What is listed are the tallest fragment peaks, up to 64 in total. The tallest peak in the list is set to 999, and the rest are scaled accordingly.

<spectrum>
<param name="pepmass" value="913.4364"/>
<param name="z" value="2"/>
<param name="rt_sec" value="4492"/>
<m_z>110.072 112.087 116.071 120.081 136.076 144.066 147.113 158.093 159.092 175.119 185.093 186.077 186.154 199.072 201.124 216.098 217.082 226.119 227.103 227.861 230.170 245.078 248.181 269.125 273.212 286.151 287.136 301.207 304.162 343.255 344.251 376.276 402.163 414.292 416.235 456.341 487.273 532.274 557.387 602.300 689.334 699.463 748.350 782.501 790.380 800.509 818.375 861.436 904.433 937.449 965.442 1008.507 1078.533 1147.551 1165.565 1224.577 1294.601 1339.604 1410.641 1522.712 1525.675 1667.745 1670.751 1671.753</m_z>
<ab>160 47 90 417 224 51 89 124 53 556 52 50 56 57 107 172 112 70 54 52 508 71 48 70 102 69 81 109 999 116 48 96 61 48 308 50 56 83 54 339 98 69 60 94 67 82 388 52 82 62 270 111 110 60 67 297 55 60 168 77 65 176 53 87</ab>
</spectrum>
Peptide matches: {"[+229.1629]-ADADSEFLSELDER": "99%"}
PTMs: a TMT 6/10/11-plex tag on the N-terminus
Formula: C74[13C]4H121N18[15N]O31
Calculated mass: 1824.8580 Da
Explained intensity: 74%
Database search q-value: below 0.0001
Protein: Evolutionarily conserved signaling intermediate in Toll pathway, mitochondrial (ECSIT, Q9U6M0)
Fragment matches: imm(R-NH3) 112.087, imm(F) 120.081, y1-NH3 158.093, y1 175.119, int. SE-H2O 199.072, int. LS 201.124, int. SE 217.082, tag ion 230.170, int. DE 245.078, a1 273.212, y2-H2O 286.151, y2-NH3 287.136, b1 301.207, y2 304.162, y3-NH3 402.163, b2 416.235, b3 487.273, y4 532.274, b4 602.300, b5 689.334, y6 748.350, a6 790.380, b6 818.375, y7 861.436, prec-H2O++ 904.433, a7 937.449, b7 965.442, y8 1008.507, b8 1078.533, b9-H2O 1147.551, b9 1165.565, y10 1224.577, b10 1294.601, y11 1339.604, y12 1410.641, b12 1522.712, y13 1525.675

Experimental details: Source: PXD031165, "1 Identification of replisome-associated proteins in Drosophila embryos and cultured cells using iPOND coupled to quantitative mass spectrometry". The sample analysed here came from Drosophila melanogaster. iPOND (isolation of proteins on nascent DNA) coupled to TMT quantitative proteomics was used to identify replication fork-associated proteins in post-MZT Drosophila embryos and cultured S2 cells. EdU pulse-labelled samples were compared with thymidine chase controls across biological replicates multiplexed in one TMT experiment per system. The enzyme used for digestion was trypsin. Precursor fragmentation: HCD.